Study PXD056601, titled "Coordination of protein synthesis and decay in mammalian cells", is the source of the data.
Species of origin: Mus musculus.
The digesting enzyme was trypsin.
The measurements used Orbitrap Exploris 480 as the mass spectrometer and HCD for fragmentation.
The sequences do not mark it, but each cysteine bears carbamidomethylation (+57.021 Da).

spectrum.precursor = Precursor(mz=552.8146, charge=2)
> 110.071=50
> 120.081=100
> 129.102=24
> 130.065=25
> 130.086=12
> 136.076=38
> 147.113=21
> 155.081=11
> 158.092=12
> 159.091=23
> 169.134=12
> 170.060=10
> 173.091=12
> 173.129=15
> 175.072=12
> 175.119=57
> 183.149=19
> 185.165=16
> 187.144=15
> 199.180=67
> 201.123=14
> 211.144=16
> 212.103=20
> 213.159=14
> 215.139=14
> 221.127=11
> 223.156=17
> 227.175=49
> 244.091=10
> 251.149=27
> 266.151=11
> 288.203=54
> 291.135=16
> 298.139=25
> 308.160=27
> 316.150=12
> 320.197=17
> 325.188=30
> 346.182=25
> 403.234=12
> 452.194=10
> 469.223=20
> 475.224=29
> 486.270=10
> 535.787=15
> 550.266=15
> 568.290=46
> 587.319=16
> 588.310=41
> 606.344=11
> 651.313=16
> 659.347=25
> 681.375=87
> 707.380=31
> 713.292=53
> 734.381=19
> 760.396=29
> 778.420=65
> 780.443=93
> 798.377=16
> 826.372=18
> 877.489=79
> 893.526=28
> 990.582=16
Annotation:
y1 +R: 175.119
y3 +YM: 469.223
y4 +V: 568.290
y5 +L: 681.375
y6 +V: 780.443
y7 +L: 893.526
y8 +P: 990.582
b2 +NP: 212.103
b3 +L: 325.188
y1-NH3: 158.092
y3-NH3: 452.194
b3-NH3: 308.160
imm Y: 136.076
Sequences that fit:
- NPLVLVYMR [99%]
PTMs: none; Calculated monoisotopic mass: 1103.6161 Da; Precursor error: -1.3 ppm; Backbone bonds with an ion: 7 of 8; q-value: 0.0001; Protein: Deubiquitinase OTUD6B (Otud6b, Q8K2H2); Organism: Mus musculus; Neutral mass: 1103.615 Da; Order not fixed by the main ion series: Y7-M8
Another precursor seems to contribute: HLTMDDLATALEGNR, 3+, precursor 552.94. Ions: b2 251.149, y3 346.182, y4 475.224, y5 588.310, y6 659.347, b6 713.292, y7 760.396, b7 826.372